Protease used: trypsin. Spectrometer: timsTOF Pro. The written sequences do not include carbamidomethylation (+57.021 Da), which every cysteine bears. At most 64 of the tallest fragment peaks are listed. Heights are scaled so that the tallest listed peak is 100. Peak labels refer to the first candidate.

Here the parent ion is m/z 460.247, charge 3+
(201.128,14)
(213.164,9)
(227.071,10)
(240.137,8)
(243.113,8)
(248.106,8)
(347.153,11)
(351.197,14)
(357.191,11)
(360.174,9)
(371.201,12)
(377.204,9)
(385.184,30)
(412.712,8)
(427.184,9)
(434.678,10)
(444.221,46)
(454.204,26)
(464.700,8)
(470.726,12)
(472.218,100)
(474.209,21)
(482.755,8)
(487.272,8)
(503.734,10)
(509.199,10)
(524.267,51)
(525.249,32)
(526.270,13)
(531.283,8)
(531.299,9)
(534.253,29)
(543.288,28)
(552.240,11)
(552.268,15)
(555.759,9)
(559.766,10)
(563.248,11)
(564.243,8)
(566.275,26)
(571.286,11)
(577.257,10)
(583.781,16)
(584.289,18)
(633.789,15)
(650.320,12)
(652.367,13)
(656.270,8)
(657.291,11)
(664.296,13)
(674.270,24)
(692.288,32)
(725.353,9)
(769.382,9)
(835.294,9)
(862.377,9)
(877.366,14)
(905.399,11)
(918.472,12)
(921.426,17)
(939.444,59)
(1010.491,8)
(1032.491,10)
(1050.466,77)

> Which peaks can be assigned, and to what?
[(1050.466, "y9-NH3"), (939.444, "y8"), (524.267, "y4"), (525.249, "y9-H2O²⁺"), (534.253, "y9²⁺"), (921.426, "y8-H2O"), (583.781, "y10²⁺"), (652.367, "y5"), (360.174, "y3-NH3"), (377.204, "y3"), (213.164, "b2"), (412.712, "y7²⁺")]

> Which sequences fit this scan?
1) VIVQN(deam)GDKFETK	confident

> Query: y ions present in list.
y3, y4, y5, y7, y8, y9 and y10.

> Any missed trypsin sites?
1, after K8.

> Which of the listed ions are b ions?
b2.

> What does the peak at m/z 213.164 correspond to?
At m/z 213.164: b2, corresponding to the first 2 residues (VI), charge 1+.